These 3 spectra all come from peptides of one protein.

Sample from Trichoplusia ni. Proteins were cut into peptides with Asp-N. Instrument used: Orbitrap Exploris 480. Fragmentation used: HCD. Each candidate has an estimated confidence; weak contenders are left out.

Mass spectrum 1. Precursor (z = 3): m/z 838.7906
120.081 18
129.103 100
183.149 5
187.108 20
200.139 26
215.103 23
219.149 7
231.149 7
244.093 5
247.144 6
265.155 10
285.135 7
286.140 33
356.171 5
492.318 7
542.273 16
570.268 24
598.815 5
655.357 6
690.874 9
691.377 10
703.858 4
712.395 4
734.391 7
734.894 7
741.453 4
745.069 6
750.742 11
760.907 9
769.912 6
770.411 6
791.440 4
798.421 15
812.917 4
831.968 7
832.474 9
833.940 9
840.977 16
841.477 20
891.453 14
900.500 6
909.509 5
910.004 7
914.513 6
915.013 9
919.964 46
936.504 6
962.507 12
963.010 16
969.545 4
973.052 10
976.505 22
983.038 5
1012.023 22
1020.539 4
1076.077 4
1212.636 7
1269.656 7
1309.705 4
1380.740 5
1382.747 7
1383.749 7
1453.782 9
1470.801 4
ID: DVAFHPLRPYIASAGADGLAKVFV
Match confidence: firm
Peaks accounted for: b18++ (919.96) | b3 (286.14) | internal-AK (200.14) | b5 (570.27) | b2 (215.10) | b19++ (976.51) | b20++ (1012.02) | a2 (187.11) | immonium F (120.08) | a5 (542.27) | b15++ (798.42) | b17++ (891.45) | b12++ isotope (691.38) | y2 (265.16) | y19++ (973.05) | b12++ (690.87) | b14-H2O++ (760.91) | b16++ (833.94) | y4 (492.32) | b13++ isotope (734.89) | b13++ (734.39) | internal-FH (285.14) | b14++ isotope (770.41) | b8 (936.50) | b11++ (655.36) | b14++ (769.91) | y2-H2O (247.14) | internal-GAD (244.09) | internal-AFH (356.17) | b10++ (598.82) | b12 (1380.74) | b11 (1309.71) | b21++ (1076.08)

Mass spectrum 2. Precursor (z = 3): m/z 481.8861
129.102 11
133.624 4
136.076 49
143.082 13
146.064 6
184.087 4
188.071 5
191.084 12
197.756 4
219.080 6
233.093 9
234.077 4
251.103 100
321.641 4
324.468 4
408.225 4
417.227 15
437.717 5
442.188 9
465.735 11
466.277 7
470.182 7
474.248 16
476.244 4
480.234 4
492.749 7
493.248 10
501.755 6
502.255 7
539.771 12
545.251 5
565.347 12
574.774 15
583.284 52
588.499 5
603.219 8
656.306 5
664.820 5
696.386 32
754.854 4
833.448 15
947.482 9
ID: DYSMNHMVRKY
Match confidence: firm
Peaks accounted for: a2 (251.10) | y9++ (583.28) | immonium Y (136.08) | y5 (696.39) | y7++ (474.25) | y6++ (417.23) | y9-NH3++ (574.77) | y6 (833.45) | internal-SM-CO (191.08) | y4 (565.35) | y8++ (539.77) | y7-NH3++ (465.74) | y7 (947.48) | y3 (466.28) | internal-SMNH (470.18) | internal-SM (219.08) | y10++ (664.82) | y10-NH3++ (656.31)

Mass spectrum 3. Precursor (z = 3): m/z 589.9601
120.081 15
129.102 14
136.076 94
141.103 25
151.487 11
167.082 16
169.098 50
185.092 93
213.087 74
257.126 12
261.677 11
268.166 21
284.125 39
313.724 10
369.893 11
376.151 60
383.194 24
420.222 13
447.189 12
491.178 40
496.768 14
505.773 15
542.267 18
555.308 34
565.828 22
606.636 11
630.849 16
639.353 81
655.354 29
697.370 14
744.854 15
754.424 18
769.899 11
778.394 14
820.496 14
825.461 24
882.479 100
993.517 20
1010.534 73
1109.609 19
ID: DPYDPAVQGAVLREHT
Match confidence: firm
Peaks accounted for: y8 (882.48) | immonium Y (136.08) | a2 (185.09) | y12++ (639.35) | b2 (213.09) | y9 (1010.53) | b3 (376.15) | internal-PA (169.10) | b4 (491.18) | internal-DPA (284.13) | y10++ (555.31) | y5 (655.35) | internal-PA-CO (141.10) | y7 (825.46) | internal-DPAV (383.19) | internal-PAV (268.17) | y9-NH3 (993.52) | y10 (1109.61) | y4 (542.27) | y6 (754.42) | y9++ (505.77) | y9-H2O++ (496.77) | y14++ (778.39) | y2 (257.13) | internal-YDPA (447.19)

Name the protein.
Striatin-3 (LOC113497250, A0A7E5VW16).

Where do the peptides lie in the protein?
DYSMNHMVRKY (200-210), DPYDPAVQGAVLREHT (467-482), DVAFHPLRPYIASAGADGLAKVFV (661-684).

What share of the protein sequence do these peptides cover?
51 of its 684 residues (7%).